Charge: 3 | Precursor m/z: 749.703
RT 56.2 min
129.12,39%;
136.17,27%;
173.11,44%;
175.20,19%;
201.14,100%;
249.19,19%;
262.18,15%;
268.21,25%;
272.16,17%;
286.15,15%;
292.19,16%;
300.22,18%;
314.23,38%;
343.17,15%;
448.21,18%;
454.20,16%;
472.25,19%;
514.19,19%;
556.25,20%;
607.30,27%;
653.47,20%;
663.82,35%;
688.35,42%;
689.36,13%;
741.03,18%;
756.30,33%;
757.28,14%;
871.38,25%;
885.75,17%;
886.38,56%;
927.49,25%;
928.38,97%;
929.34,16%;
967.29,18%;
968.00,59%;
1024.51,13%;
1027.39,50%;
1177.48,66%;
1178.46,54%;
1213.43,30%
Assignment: AEIYGGTSYKPGSFTPVTESR
How sure: fairly confident
Mods: none | Elemental formula: C100H151N25O34 | Theoretical neutral mass: 2246.0855 Da | Cleavages seen: 7 of 20 | Protein: Uncharacterized protein (SPN3US_0224, G5DEW7) | Taxon: Salmonella phage | Precursor neutral mass: 2246.087 Da | Stretches of unproven order: A1-E2, G5-Y9, K10-T15, P16-E19
Ions assigned:
| m/z | ion |
|---|---|
| 136.17 | imm Y |
| 173.11 | a2 |
| 175.20 | y1 |
| 201.14 | b2 |
| 262.18 | y2 |
| 286.15 | a3 |
| 314.23 | b3 |
| 653.47 | y12++ |
| 688.35 | y6 |
| 689.36 | y6 M+1 |
| 886.38 | y17++ |

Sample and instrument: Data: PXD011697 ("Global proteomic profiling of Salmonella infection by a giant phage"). The specimen is from Salmonella phage SPN3US. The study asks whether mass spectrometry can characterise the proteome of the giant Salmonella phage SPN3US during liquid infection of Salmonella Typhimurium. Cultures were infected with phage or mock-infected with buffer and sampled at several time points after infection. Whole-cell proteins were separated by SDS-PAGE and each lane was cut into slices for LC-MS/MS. Experimental condition: material: cells; medium: M9CA medium with glucose. Proteins were cut into peptides with trypsin. Spectra from Orbitrap Fusion Lumos. The fragment scans are low resolution (about ±0.5 m/z).